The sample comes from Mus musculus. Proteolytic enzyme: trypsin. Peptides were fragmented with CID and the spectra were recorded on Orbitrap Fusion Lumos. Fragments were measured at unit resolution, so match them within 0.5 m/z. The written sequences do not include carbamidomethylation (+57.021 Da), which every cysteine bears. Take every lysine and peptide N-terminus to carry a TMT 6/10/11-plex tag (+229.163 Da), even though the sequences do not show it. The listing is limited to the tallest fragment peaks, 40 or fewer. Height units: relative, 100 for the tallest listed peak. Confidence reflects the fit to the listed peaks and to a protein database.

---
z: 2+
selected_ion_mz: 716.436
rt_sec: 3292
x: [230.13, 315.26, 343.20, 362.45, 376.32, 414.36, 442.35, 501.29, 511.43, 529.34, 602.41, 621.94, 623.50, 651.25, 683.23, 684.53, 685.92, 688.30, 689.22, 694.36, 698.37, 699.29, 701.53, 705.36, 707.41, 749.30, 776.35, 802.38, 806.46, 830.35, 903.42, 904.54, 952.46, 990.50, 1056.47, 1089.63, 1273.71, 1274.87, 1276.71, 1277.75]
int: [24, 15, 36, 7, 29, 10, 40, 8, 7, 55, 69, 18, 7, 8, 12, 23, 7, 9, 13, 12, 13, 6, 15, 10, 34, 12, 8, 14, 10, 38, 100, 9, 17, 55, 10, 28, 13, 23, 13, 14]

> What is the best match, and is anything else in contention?
LVSPGFPEK
Conf.: 0.99

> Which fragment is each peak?
y1+ at 376.32, y3+ at 602.41, y4+ at 749.30, y5+ at 806.46, y6+ at 903.42, y7+ at 990.50, y8+ at 1089.63, b1+ at 343.20, b2+ at 442.35, b3+ at 529.34, b5+ at 683.23, b6+ at 830.35, b8+ at 1056.47, b3-H2O+ at 511.43, a1+ at 315.26, a2+ at 414.36, a3+ at 501.29, a6+ at 802.38, prec-H2O++ at 707.41, y6+ isotope at 904.54